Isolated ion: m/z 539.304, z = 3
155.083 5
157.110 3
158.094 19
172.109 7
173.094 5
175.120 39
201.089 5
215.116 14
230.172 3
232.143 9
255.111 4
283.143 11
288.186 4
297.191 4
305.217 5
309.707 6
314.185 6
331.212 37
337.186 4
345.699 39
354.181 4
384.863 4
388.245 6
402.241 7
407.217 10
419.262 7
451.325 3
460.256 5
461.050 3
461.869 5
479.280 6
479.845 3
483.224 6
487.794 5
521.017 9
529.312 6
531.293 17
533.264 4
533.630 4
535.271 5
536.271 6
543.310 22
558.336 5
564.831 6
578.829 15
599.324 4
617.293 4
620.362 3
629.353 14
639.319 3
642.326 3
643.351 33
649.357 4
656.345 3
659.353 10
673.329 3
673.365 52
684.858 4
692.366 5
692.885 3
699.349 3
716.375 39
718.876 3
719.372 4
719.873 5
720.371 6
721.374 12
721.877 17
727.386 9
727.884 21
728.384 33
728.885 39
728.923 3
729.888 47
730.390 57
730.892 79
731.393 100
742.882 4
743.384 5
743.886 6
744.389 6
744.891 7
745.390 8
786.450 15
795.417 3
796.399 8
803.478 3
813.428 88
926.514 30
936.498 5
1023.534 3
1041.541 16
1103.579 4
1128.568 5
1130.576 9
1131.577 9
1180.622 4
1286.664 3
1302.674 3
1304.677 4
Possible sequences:
- (+304.21)-NRDLPGQAEVGR: 0.99
Mods: a TMTpro tag on the N-terminus | Calculated mass: 1614.8763 Da | Bonds covered: 11 of 11 | Protein: 182 kDa tankyrase-1-binding protein (Tnks1bp1, P58871) | Precursor neutral mass: 1614.890 Da
Interpreted peaks:
mz,ion
813.428,y8
673.365,b3-17
716.375,y7
345.699,b3(2+)
175.120,y1
331.212,y3
643.351,b9(2+)
926.514,y9
543.310,b7(2+)
158.094,y1-17
531.293,y5
1041.541,y10
578.829,b8(2+)
786.450,b4-17
215.116,y2-17
283.143,int. PGQ
659.353,y6
407.217,y8(2+)
232.143,y2
796.399,y8-17
402.241,b4(2+)
419.262,b1
483.224,int. PGQAE
314.185,y3-17
479.280,b6(2+)
305.217,tag ion
558.336,b2-17
460.256,y4
155.083,int. PG
201.089,int. AE
173.094,int. AE-28
288.186,b2(2+)
354.181,int. PGQA
1180.622,y11-17
599.324,y11(2+)
533.630,precursor-17(3+)
337.186,b3-17(2+)
1023.534,y10-18
692.885,b10(2+)
795.417,y8-18
642.326,y6-17
803.478,b4
699.349,y7-17
157.110,y1-18

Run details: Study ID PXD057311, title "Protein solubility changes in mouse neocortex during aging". The sample was sourced from Mus musculus. Conditions of this sample: run type: fraction series; material: neocortex; fraction: basic pH fraction 42. The protease here was trypsin. Tandem mass spectra were obtained on Orbitrap Exploris 480 by means of HCD fragmentation.